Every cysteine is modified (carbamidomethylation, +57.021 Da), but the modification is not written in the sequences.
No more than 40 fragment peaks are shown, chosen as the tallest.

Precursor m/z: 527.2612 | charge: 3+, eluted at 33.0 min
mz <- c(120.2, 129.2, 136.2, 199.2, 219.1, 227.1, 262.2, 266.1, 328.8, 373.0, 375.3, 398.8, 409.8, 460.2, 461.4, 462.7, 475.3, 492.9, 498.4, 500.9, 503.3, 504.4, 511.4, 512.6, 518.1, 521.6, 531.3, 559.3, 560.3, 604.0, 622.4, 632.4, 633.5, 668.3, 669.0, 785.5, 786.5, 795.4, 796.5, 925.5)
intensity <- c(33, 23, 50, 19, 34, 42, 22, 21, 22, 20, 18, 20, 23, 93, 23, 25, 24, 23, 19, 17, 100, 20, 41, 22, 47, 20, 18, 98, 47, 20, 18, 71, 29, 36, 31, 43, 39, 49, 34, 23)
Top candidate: SRSEVPEYEQLSR
Confidence in the match: 99%
Could also be: none close
Modified residues: none
Elemental formula: C66H106N20O25
Calculated monoisotopic mass: 1578.7638 Da
Precursor mass error: -1.3 ppm
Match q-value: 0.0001
Source protein: Trehalose-6-phosphate synthase (otsA, A0A1S1P7S5)
Organism: Methylorubrum extorquens
Neutral mass: 1578.762 Da
Residues whose order the peaks leave open: S3-E4, S12-R13
Fragment assignments:
ion	m/z
y2	262.2
y3	375.3
y4	503.3
y5	632.4
y6	795.4
y7^2+	462.7
y8^2+	511.4
y11^2+	669.0
y12^3+	498.4
b4	460.2
b5	559.3
b6^2+	328.8
b7	785.5
a5	531.3
prec-H2O^3+	521.6
Imm-Y	136.2
b4 M+1	461.4
y4 M+1	504.4
b5 M+1	560.3
y5 M+1	633.5

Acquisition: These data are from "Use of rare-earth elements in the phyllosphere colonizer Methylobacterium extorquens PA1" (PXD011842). The sample derives from Methylorubrum extorquens PA1. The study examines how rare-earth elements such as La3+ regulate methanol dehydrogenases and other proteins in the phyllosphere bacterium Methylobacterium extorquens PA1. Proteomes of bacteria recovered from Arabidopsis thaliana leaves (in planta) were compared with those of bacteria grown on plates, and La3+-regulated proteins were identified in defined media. Conditions of this sample: strain: PA1; material: bacterial cells; setting: in planta (Arabidopsis thaliana phyllosphere). Protease used: trypsin. MS instrument: Orbitrap Fusion | fragmentation: HCD. Expect fragment mass errors of up to 0.5 m/z.